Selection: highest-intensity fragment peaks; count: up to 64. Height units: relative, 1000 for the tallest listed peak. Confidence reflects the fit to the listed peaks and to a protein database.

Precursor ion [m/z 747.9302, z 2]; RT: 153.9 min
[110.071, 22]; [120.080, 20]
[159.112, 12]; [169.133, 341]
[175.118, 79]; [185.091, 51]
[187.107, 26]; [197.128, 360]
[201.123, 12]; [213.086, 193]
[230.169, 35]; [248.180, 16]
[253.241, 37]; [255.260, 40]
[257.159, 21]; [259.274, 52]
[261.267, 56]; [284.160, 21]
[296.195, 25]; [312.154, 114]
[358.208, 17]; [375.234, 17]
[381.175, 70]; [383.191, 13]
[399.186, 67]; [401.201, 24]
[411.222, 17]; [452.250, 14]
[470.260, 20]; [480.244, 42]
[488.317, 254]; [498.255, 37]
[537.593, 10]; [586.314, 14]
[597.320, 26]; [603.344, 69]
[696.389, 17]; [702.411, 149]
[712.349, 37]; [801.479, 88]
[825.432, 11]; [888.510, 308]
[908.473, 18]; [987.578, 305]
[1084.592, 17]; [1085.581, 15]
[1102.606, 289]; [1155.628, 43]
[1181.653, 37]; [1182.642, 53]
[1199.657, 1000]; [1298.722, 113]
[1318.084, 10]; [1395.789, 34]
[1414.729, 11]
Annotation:
mz,ion
175.12,y1
375.23,y3
488.32,y4
603.34,y5
702.41,y6
801.48,y7
888.51,y8
987.58,y9
1102.61,y10
1199.66,y11
1298.72,y12
1395.79,y13
197.13,b2
296.20,b3
257.16,y2-NH3
358.21,y3-NH3
586.31,y5-NH3
1084.59,y10-H2O
1085.58,y10-NH3
1181.65,y11-H2O
169.13,a2
159.11,int. VS-CO
185.09,int. PD-CO
187.11,int. VS
201.12,int. TV
213.09,int. PD
312.15,int. VPD
399.19,int. PDVS
401.20,int. DVSV
411.22,int. VPDV
498.26,int. PDVSV
597.32,int. PDVSVV
Best hit: VPVPDVSVVDLTVR 99%
Calculated mass: 1493.8453 Da
Share of listed intensity explained: 86%
Bond coverage: 12 of 13
Order not fixed by the main ion series: T12-V13

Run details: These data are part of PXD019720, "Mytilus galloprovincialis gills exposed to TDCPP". Derived from Mytilus galloprovincialis. Sample conditions: run type: fraction series; material: gills; mixed conditions: control, solvent control (acetone) and TDCPP 10 µg/L at 7 and 28 days; extract: high pH reversed-phase peptide fraction; fraction: fraction 8. Proteins were digested with trypsin. Spectra were acquired on LTQ Orbitrap Elite.